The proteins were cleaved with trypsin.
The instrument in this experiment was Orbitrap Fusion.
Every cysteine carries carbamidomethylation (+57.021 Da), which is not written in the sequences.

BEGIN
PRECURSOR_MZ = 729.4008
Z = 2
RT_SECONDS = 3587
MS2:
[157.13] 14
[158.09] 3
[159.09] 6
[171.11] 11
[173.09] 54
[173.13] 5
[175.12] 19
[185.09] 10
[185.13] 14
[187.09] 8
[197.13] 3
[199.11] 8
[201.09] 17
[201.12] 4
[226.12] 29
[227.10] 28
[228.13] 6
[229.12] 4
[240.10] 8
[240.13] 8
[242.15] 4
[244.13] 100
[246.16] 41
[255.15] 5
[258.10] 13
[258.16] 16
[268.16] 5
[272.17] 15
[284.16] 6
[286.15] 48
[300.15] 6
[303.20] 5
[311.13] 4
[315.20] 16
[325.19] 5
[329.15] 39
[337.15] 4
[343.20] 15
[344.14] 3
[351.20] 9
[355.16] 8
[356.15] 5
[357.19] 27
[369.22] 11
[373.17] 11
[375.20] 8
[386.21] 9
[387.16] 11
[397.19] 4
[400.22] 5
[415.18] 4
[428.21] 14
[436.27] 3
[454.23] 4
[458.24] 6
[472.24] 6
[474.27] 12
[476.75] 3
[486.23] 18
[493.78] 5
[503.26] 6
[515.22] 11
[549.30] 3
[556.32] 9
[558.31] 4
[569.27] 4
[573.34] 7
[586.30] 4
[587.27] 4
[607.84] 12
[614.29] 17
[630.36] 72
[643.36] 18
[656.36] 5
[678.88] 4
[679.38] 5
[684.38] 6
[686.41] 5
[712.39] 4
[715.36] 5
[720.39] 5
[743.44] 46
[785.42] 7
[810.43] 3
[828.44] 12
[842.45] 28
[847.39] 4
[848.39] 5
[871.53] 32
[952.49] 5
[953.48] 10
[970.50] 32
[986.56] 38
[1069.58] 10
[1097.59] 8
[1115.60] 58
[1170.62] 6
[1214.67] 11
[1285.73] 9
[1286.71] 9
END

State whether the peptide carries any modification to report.
Negative.

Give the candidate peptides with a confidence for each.
TAAVEDKIGVVEAR, probability 99%

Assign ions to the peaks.
158.09 y1-NH3, 171.11 int AV, 173.09 b2, 175.12 y1, 201.09 int EA, 201.12 int VE-CO, 226.12 b3-H2O, 229.12 int VE, 242.15 int AAV, 244.13 b3, 246.16 y2, 300.15 int AVE, 315.20 a4, 325.19 b4-H2O, 343.20 b4, 344.14 int VED, 355.16 int EDK-H2O, 357.19 y3-H2O, 373.17 int EDK, 375.20 y3, 415.18 int AVED, 436.27 y8^2, 454.23 b5-H2O, 472.24 b5, 474.27 y4, 493.78 y9^2, 549.30 y10-H2O^2, 558.31 y10^2, 573.34 y5, 587.27 b6, 607.84 y11^2, 630.36 y6, 643.36 y12^2, 678.88 y13^2, 679.38 y13^2 isotope, 715.36 b7, 720.39 parent-H2O^2, 743.44 y7, 810.43 b8-H2O, 828.44 b8, 871.53 y8, 986.56 y9, 1097.59 y10-H2O, 1115.60 y10, 1214.67 y11
Likely co-fragmented peptide: ALTTVQGTQGINPR (2+, m/z 728.40): 185.13 b2, 272.17 y2, 386.21 y3, 556.32 y5, 684.38 y6, 785.42 y7, 842.45 y8, 970.50 y9, 1069.58 y10, 1170.62 y11